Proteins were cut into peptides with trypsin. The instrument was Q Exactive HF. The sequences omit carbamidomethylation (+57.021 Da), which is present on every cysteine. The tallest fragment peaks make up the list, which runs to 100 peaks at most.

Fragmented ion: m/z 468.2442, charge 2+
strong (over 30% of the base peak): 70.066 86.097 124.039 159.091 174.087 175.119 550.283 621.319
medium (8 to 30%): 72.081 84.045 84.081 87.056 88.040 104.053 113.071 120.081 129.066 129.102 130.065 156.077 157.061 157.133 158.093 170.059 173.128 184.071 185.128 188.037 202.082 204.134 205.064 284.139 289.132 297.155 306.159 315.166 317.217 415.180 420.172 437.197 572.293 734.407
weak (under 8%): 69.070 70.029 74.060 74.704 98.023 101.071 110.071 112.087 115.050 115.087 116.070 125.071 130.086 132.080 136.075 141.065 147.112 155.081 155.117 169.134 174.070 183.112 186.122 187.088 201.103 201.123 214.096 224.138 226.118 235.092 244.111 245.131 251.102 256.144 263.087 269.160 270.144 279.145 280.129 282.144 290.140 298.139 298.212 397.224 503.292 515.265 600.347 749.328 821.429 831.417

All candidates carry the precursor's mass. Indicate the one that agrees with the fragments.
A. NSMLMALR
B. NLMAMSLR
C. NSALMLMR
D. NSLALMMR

Which one? D, NSLALMMR.

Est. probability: 99%
What each peak is: 175.119 is y1+, 306.159 is y2+, 437.197 is y3+, 550.283 is y4+, 621.319 is y5+, 734.407 is y6+, 821.429 is y7+, 202.082 is b2+, 315.166 is b3+, 158.093 is y1-NH3+, 289.132 is y2-NH3+, 420.172 is y3-NH3+, 184.071 is b2-H2O+, 297.155 is b3-H2O+, 298.139 is b3-NH3+, 87.056 is a1+, 174.087 is a2+, 157.133 is internal-LA-CO, 173.128 is internal-SL-CO, 183.112 is internal-SL-H2O, 185.128 is internal-LA, 201.123 is internal-SL, 235.092 is internal-MM-CO, 245.131 is internal-LM, 263.087 is internal-MM, 298.212 is internal-LAL, 86.097 is immonium L/I, 104.053 is immonium M, 112.087 is immonium R-NH3